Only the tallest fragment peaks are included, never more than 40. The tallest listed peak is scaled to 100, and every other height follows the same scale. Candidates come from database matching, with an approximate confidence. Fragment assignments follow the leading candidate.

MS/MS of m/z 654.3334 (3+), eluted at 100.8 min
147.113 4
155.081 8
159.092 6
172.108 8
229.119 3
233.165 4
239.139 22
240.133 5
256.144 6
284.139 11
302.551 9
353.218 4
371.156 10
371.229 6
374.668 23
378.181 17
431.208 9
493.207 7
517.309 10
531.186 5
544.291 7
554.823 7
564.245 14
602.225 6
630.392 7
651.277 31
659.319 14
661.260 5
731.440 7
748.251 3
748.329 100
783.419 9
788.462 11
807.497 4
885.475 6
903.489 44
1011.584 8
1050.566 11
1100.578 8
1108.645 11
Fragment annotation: 147.11 -> y1 +K; 378.18 -> y3 +C[Carbamidomethyl]A; 493.21 -> y4 +D; 564.25 -> y5 +A; 651.28 -> y6 +S; 748.33 -> y7 +P; 374.67 -> y7++; 431.21 -> y8++ +L; 371.23 -> b3 +EKL; 1100.58 -> b9; 240.13 -> b2-H2O; 353.22 -> b3-H2O; 783.42 -> b6-H2O; 229.12 -> internal LD; 256.14 -> internal PW-CO; 284.14 -> internal PW; 371.16 -> internal PSAD; 531.19 -> internal PSADC[Carbamidomethyl]; 544.29 -> internal LPWF; 602.23 -> internal PSADC[Carbamidomethyl]A; 659.32 -> internal PWFLD; 159.09 -> imm. W
Leading candidate: EKLPWFLDALPSADC[Carbamidomethyl]AK, 99%
Modifications: carbamidomethylation on C15
Formula: C90H137N21O26S
Calculated mass: 1959.9764 Da
Share of listed intensity explained: 62%
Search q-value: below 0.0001
Neutral mass: 1959.978 Da

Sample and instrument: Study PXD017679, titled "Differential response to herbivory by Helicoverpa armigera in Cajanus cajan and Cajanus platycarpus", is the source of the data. The sample originates from Cajanus cajan. Leaf protein extraction, FASP digestion with trypsin, C18 stage-tip cleanup, LC-MS/MS on Q Exactive HF. Sample details: material: leaf. Proteins were proteolysed with trypsin. Source instrument: Q Exactive HF.